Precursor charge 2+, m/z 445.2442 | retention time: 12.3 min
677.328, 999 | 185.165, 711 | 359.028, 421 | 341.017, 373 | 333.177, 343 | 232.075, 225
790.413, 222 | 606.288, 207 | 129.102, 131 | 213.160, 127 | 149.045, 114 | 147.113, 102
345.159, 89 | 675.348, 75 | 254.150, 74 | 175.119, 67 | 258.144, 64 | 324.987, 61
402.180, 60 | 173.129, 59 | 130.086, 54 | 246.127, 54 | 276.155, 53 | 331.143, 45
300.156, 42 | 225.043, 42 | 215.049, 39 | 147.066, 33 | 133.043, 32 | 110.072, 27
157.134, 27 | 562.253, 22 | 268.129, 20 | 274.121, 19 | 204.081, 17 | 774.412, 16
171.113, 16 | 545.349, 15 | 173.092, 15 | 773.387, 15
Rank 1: VIAC(+57.02)IGEK (prob. 0.99)
Modified residues: carbamidomethylation on C4 | Calculated monoisotopic mass: 888.4739 Da | Bonds covered: 6 of 7 | Protein's organism: Apis mellifera | Stretches of unproven order: C4-I5
Peak assignments: 129.102 [y1-H2O], 130.086 [y1-NH3], 133.043 [imm C(cam)], 147.113 [y1], 171.113 [int(IG)], 185.165 [a2], 204.081 [int(AC(+57.02)-CO)], 213.160 [b2], 232.075 [int(AC(+57.02))], 246.127 [int(C(+57.02)I-CO)], 258.144 [y2-H2O], 274.121 [int(C(+57.02)I)], 276.155 [y2], 300.156 [int(IGE)], 331.143 [int(C(+57.02)IG)], 333.177 [y3], 345.159 [int(IAC(+57.02))], 402.180 [int(AC(+57.02)IG)], 606.288 [y5], 677.328 [y6], 773.387 [y7-NH3], 790.413 [y7]

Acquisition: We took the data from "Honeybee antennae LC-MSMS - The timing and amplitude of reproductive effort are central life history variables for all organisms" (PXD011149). The sample was taken from Apis mellifera. The study asks why honey bees selected for royal jelly production raise far more queens, focusing on sensory differences in nurse bees. Antennal proteomes of nurse bees from unselected Italian bees and royal jelly bees (3 colonies each) were compared by label-free quantification. Nurse bee antennae homogenized in liquid nitrogen, urea/thiourea/CHAPS lysis, trypsin digestion, high pH reversed-phase fractionation into 7 fractions; nano-LC-MS/MS on Q Exactive HF with EASY-nLC 1200; label-free quantification in PEAKS. The peptides come from proteins digested with trypsin.